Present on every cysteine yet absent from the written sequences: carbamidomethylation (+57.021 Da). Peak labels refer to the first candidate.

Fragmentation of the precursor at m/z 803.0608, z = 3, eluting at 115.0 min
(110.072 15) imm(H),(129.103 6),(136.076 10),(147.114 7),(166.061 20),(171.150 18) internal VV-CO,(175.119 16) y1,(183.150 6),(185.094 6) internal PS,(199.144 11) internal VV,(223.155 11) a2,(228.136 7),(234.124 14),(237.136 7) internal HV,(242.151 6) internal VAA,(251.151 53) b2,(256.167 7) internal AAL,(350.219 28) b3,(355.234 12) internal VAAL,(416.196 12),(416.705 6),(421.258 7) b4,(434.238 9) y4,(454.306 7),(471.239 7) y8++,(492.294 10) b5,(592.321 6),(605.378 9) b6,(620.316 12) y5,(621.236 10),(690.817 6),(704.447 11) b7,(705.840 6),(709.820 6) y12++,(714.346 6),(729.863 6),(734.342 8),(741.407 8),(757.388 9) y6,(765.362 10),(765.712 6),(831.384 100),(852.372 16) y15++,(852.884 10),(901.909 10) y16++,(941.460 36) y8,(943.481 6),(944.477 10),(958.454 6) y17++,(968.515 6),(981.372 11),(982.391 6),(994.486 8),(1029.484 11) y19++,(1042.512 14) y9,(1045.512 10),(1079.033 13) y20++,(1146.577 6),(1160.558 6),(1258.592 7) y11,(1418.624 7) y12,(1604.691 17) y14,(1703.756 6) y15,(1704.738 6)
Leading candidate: IHVAALVVGECSETPSHWSTAR, good, 90%
Modified residues: only the fixed ones
Formula: C104H163N31O33S
Mass error: -6.0 ppm
Share of listed intensity explained: 54%
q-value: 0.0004
Precursor neutral mass: 2406.161 Da

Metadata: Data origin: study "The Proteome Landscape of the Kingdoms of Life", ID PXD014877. Sample conditions: organism: Gallus gallus; fraction: high-pH fraction 7. Cleaved with trypsin. Acquisition: HCD on Q Exactive.